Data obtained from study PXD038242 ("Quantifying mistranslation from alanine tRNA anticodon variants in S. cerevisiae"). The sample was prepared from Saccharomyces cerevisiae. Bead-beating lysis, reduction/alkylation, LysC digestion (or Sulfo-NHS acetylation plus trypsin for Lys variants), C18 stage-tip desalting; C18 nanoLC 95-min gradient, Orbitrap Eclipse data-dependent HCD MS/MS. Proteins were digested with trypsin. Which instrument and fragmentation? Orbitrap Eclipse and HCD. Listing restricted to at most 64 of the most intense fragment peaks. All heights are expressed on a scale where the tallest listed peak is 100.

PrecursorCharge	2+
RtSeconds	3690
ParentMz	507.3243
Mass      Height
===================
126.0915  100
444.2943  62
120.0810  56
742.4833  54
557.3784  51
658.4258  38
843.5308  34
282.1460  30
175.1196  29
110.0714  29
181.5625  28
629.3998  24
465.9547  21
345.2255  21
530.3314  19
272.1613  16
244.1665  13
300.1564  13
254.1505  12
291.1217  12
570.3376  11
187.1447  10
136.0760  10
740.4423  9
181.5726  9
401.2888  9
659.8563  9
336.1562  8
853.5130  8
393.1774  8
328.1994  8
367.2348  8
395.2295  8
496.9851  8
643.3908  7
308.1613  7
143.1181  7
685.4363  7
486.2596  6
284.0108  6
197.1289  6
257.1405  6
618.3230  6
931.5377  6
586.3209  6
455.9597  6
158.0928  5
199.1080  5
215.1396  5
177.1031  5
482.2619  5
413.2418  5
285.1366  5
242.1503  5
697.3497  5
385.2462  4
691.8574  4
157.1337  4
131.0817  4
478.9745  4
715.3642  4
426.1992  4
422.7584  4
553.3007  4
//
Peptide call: K(ac)TLVELIR
ID confidence: 99%
Chemical formula: C46H84N12O13
Bonds covered: 6 of 7
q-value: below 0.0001
Organism: Saccharomyces cerevisiae
Order not shown by the fragments: none
Fragment annotation: 175.1196 [y1] | 401.2888 [y3] | 530.3314 [y4] | 629.3998 [y5] | 742.4833 [y6] | 843.5308 [y7] | 272.1613 [b2] | 385.2462 [b3] | 158.0928 [y1-NH3] | 254.1505 [b2-H2O] | 367.2348 [b3-H2O] | 143.1181 [a1] | 244.1665 [a2] | 126.0915 [immonium K(ac)-NH3]